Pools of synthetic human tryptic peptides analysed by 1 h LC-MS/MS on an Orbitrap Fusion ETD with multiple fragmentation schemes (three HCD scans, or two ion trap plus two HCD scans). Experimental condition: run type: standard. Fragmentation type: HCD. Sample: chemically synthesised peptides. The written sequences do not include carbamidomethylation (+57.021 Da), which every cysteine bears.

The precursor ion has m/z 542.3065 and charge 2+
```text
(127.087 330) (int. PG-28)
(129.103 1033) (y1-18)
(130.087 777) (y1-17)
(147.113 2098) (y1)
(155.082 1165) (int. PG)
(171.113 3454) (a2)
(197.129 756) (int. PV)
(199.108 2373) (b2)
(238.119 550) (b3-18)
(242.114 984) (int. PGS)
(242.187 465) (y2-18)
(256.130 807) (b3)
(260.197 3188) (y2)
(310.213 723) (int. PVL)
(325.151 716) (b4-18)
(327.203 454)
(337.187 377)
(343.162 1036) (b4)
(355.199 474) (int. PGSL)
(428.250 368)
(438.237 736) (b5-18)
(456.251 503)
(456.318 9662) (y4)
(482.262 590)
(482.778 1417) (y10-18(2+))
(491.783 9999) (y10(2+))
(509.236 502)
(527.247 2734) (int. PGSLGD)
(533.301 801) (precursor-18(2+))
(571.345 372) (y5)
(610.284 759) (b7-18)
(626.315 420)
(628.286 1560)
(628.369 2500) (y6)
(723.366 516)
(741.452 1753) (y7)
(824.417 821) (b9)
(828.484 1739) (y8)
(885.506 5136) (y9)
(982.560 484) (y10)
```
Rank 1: TPGSLGDPVLK
Confidence in the match: confident
PTMs: none | Chemical formula: C48H82N12O16 | Calculated mass: 1082.5972 Da | Precursor mass error: +1.2 ppm | Intensity explained: 92% | Backbone bonds with an ion: 9 of 10 | Precursor neutral mass: 1082.598 Da | Order not shown by the fragments: P8-V9